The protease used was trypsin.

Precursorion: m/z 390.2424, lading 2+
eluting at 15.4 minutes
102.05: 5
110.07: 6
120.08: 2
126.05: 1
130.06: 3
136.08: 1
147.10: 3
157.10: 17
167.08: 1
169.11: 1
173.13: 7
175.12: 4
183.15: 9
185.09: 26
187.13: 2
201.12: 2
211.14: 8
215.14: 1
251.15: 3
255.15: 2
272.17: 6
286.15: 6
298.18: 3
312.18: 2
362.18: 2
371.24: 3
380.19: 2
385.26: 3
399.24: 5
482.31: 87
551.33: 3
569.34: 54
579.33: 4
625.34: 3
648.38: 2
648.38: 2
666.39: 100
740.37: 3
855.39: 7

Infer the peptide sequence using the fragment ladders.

The precursor at m/z 390.2424, charge 2+, has a neutral mass of 778.470 Da.

y ladder as read from the C-terminus, with water plus a proton (19.018) as the base:
y1 175.12: +156.10 = R
y2 272.17: +97.05 = P
y3 385.26: +113.09 = L/I
y4 482.31: +97.05 = P
y5 569.34: +87.03 = S
y6 666.39: +97.05 = P
Beyond the last y ion, up to the whole peptide (MH+): 113.09 = L/I

b ions in order from the N-terminus, measured from a proton (1.007):
b2 211.14: +210.13 = perhaps L/I + P (order unknown)
b3 298.18: +87.04 = S

Spectrum assigned to IPSPLPR (calc. 778.470 Da). The ladders do not distinguish L from I.

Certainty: 95%
Peak assignments:
157.10 → int PS-CO
167.08 → int PS-H2O
175.12 → y1+
185.09 → int PS
211.14 → b2+
255.15 → y2-NH3+
272.17 → y2+
298.18 → b3+
385.26 → y3+
482.31 → y4+
551.33 → y5-H2O+
569.34 → y5+
648.38 → y6-H2O+
666.39 → y6+